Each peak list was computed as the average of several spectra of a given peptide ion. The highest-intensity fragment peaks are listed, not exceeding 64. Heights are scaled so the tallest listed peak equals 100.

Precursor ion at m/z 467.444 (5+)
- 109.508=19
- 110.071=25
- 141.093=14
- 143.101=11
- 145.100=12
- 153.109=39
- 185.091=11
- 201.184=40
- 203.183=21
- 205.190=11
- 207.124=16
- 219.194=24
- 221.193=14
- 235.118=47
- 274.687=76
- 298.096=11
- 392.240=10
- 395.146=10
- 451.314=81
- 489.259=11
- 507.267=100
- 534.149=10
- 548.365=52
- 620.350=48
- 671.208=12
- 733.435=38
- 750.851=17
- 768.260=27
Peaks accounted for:
immonium H: 110.071
internal PH-CO: 207.124
internal PH: 235.118
y_2^2: 274.687
internal HC[Carbamidomethyl]: 298.096
b_1: 392.240
internal PHC[Carbamidomethyl]: 395.146
y_1: 451.314
b_2-H2O: 489.259
b_2: 507.267
internal C[Carbamidomethyl]EED: 534.149
y_2: 548.365
b_3: 620.350
b_4: 733.435
b_10^2: 750.851
internal PHC[Carbamidomethyl]EED: 768.260
Top candidate: [iTRAQ8plex]-SDILPHC[Carbamidomethyl]EEDAVDPK[iTRAQ8plex] (confidence 0.99)
Chemical formula: C86[13C]14H161N25[15N]2O34S
Backbone bonds with an ion: 7 of 14
Order not fixed by the main ion series: P5-D10, A11-D13

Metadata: The sample derives from Arabidopsis thaliana. Fragmentation method: HCD.